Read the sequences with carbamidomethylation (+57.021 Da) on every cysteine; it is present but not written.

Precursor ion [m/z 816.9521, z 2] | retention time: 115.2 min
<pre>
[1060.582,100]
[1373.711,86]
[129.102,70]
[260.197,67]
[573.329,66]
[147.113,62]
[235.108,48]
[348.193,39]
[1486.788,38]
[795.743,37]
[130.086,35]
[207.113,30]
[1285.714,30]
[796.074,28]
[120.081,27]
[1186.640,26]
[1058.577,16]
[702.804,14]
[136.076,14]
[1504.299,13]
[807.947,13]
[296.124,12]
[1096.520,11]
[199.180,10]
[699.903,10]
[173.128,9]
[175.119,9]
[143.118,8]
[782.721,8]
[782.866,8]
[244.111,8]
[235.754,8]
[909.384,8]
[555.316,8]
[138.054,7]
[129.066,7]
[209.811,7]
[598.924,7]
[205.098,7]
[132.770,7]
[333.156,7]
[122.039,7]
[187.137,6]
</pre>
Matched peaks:
mz,ion
120.081,imm F
129.102,y1-H2O
130.086,y1-NH3
147.113,y1
207.113,a2
235.108,b2
260.197,y2
348.193,b3
555.316,y5-H2O
573.329,y5
699.903,y12 2+
807.947,parent-H2O 2+
1058.577,y9
1060.582,b9
1186.640,y10
1285.714,y11
1373.711,b12
1486.788,b13
Potential peptides:
#1 SFLVQSRLEPSELK (confidence 0.99)
Modified residues: none | Elemental formula: C73H121N19O23 | Monoisotopic mass: 1631.8883 Da | Precursor mass error: +0.8 ppm | Matched intensity: 74% | Bond coverage: 7 of 13 | Source protein: Serine/arginine repetitive matrix protein 2 (Srrm2, Q8BTI8) | Protein positions: 1117-1130 | Taxon: Mus musculus | Neutral mass: 1631.890 Da | Order taken from the database: S1-F2, S6-E9, P10-E12

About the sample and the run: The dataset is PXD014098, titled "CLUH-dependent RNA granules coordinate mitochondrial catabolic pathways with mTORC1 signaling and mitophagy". Sample source (organism): Mus musculus. The sample: material: primary hepatocytes; genotype: liver-specific Cluh knockout. Digestion was done with trypsin. Instrument: Q Exactive (fragmentation by HCD).